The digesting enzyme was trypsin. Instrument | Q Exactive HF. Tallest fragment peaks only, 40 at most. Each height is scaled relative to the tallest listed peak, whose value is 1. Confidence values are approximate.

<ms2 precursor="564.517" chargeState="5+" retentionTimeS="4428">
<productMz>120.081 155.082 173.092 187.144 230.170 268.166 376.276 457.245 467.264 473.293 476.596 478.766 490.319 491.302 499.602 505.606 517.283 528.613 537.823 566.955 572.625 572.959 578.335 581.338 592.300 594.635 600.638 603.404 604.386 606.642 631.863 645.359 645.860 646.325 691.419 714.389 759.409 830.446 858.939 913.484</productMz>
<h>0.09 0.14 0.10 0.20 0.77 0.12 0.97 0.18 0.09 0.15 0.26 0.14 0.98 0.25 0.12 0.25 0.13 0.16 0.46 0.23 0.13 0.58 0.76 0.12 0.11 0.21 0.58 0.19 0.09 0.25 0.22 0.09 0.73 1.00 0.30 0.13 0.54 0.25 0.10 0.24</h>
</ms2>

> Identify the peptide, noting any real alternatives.
[+229.1629]-K[+229.1629]VC[+57.0215]IDSEHSSDTLLATLNK[+229.1629] (99%)

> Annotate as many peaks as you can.
y1 = 376.28, y2 = 490.32, y3 = 603.40, b5++ = 537.82, b6++ = 581.34, b7++ = 645.86, b8++ = 714.39, b8+++ = 476.60, b9+++ = 505.61, b11++ = 858.94, b11+++ = 572.96, b12+++ = 606.64, y2-NH3 = 473.29, int AT-H2O = 155.08, int AT = 173.09, intact tag = 230.17
Further peaks fit a co-eluting peptide: [+229.1629]-SEAELATALSDK[+229.1629], 3+, precursor 564.99. Ions: y2 = 491.30, b3 = 517.28, y3 = 578.34, b4 = 646.33, y4 = 691.42, b5 = 759.41, b6 = 830.45